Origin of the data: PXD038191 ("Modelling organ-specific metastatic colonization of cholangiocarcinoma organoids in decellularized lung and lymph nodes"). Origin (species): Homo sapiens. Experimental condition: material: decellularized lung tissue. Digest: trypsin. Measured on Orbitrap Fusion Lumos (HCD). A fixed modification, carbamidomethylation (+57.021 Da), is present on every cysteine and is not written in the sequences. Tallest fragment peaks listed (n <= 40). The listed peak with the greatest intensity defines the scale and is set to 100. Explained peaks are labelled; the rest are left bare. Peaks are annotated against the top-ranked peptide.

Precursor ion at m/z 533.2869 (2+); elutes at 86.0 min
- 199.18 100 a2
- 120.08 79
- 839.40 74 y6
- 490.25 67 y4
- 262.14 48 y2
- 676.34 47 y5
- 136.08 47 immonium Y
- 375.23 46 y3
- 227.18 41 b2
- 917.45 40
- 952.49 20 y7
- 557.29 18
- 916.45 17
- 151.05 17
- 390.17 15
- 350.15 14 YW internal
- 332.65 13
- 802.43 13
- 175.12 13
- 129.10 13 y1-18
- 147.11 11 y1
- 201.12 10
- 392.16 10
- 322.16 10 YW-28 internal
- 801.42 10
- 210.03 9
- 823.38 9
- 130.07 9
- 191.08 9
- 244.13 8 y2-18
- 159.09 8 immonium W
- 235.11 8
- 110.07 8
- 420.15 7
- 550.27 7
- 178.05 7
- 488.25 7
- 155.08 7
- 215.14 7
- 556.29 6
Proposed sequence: LLYWN[Deamidated]LDK
Conf.: 99%
Formula: C52H76N10O14; Theoretical neutral mass: 1064.5542 Da; Precursor error: +4.7 ppm; Species: Homo sapiens; Precursor neutral mass: 1064.559 Da; Order not fixed by the main ion series: none